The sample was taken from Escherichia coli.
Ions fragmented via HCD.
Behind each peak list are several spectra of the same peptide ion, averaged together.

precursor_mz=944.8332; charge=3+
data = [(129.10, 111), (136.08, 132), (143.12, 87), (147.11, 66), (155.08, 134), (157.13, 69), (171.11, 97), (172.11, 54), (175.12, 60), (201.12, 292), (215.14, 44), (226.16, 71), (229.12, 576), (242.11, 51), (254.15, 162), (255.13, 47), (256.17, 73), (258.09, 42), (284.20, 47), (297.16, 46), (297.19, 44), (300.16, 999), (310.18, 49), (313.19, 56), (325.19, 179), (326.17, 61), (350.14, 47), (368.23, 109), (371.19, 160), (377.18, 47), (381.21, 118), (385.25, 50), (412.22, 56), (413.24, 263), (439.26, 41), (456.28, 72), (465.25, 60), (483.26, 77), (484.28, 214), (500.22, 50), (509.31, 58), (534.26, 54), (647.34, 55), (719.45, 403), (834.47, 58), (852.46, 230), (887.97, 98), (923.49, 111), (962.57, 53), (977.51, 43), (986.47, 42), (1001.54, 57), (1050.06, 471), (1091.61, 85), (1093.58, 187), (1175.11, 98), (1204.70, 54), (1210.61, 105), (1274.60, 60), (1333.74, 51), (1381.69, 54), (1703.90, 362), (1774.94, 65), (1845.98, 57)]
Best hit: DLALAYSPGVAAPC(cam)LEIEKDPLKAYK, firm, 99%
Mods: carbamidomethylation on C14
Chemical formula: C129H206N30O39S
Calculated mass: 2831.4779 Da
Bond coverage: 20 of 25
Species: Escherichia coli
Residues the ladder does not order: D1-L2, G9-V10, P13-L15, P21-L22
Fragment assignments: 300.16 = b3, 229.12 = b2, 1050.06 = y19 2+, 719.45 = y6, 1703.90 = y14, 201.12 = a2, 413.24 = b4, 852.46 = y14 2+, 484.28 = b5, 1093.58 = y20 2+, 325.19 = internal PGVA, 254.15 = internal PGV, 155.08 = internal PG, 136.08 = immonium Y, 381.21 = y3, 129.10 = y1-H2O, 923.49 = y16 2+, 887.97 = y15 2+, 1175.11 = y21 2+, 171.11 = internal VA, 143.12 = internal VA-CO, 1091.61 = y9, 256.17 = internal ALA, 456.28 = a5, 147.11 = y1, 1774.94 = y15, 326.17 = internal DPL, 509.31 = y4, 834.47 = y7, 1845.98 = y16, 1001.54 = y18 2+, 647.34 = b6, 1204.70 = y10, 962.57 = y8, 1333.74 = y11, 242.11 = internal SPG, 385.25 = a4, 500.22 = internal PC(cam)LE, 310.18 = y2, 258.09 = internal PC(cam)